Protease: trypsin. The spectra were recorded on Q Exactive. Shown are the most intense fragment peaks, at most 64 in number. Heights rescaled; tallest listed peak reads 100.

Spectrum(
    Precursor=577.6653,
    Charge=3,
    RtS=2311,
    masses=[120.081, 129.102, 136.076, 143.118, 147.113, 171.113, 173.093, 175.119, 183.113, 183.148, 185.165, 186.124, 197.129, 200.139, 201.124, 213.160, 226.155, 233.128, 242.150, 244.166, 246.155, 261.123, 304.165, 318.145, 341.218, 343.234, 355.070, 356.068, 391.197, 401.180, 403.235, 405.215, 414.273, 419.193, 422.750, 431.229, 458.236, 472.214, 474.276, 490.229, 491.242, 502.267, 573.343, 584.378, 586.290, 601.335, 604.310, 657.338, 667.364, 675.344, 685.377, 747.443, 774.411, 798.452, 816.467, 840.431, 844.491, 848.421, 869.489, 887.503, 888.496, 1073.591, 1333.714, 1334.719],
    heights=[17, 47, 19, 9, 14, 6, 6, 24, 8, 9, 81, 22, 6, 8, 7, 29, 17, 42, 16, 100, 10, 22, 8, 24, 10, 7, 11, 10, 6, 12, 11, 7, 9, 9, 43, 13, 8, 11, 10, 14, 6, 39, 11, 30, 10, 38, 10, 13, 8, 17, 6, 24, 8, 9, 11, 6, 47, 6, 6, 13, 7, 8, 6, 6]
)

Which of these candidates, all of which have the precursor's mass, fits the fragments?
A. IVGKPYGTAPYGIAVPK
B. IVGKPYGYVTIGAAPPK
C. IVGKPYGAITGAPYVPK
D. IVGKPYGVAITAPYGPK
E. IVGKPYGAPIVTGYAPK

A = IVGKPYGTAPYGIAVPK. The counts of b and y ions that match are 14 for A, 9 for B, 7 for C, 6 for D and 6 for E.

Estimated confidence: 0.99
Identified fragments: y1-H2O = 129.102, imm Y = 136.076, internal GI-CO = 143.118, y1 = 147.113, internal GI = 171.113, internal TA = 173.093, a2 = 185.165, internal GK = 186.124, internal VP = 197.129, b2 = 213.160, y2-H2O = 226.155, internal PY-CO = 233.128, internal GIA = 242.150, y2 = 244.166, internal PY = 261.123, internal PYG = 318.145, internal GIAV = 341.218, y3 = 343.234, internal YGIA = 405.215, y4 = 414.273, internal PYGT = 419.193, y8++ = 422.750, internal PYGI = 431.229, internal PYGTA = 490.229, internal PYGIA = 502.267, y6 = 584.378, internal PYGIAV = 601.335, y13++ = 667.364, y7 = 747.443, b8-H2O = 798.452, b8 = 816.467, y8 = 844.491, b9-H2O = 869.489, b9 = 887.503, y11 = 1073.591, y13 = 1333.714, y13 isotope = 1334.719